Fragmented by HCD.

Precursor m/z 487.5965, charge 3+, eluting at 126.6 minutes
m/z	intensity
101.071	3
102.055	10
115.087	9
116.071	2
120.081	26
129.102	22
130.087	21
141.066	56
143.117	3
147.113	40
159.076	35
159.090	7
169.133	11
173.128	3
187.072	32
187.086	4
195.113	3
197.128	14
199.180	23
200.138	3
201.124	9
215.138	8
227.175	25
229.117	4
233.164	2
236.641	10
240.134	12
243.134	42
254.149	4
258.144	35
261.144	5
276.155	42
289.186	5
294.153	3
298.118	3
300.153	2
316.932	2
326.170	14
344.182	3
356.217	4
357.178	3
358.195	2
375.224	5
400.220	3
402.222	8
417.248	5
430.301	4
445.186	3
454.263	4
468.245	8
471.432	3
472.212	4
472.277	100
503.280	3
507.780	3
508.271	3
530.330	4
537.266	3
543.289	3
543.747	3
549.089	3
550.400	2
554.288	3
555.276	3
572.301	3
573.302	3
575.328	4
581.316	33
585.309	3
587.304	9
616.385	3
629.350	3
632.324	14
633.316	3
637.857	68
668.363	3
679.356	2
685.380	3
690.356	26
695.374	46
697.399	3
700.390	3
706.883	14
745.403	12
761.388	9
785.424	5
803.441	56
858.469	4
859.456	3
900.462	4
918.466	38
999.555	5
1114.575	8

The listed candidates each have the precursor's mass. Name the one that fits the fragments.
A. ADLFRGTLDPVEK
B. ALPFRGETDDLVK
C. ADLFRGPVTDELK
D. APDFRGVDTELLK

Option A: ADLFRGTLDPVEK.

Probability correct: 0.99
Assignments: y4+ (472.277), y11++ (637.857), y12++ (695.374), y2+ (276.155), y1+ (147.113), a2+ (159.076), y2-H2O+ (258.144), y10++ (581.316), b2+ (187.072), F immonium (120.081), y1-H2O+ (129.102), y1-NH3+ (130.087), int PV (197.128), int LDP (326.170), int PV-CO (169.133), E immonium (102.055), y4++ (236.641), int DL-CO (201.124), y5+ (587.304), b7+ (761.388), int TL (215.138), y3+ (375.224), int DL (229.117), y4-H2O+ (454.263), y5++ (294.153), y9++ (507.780), b5-H2O+ (585.309), y11-NH3++ (629.350), y6+ (700.390), y3-NH3+ (358.195), b3+ (300.153)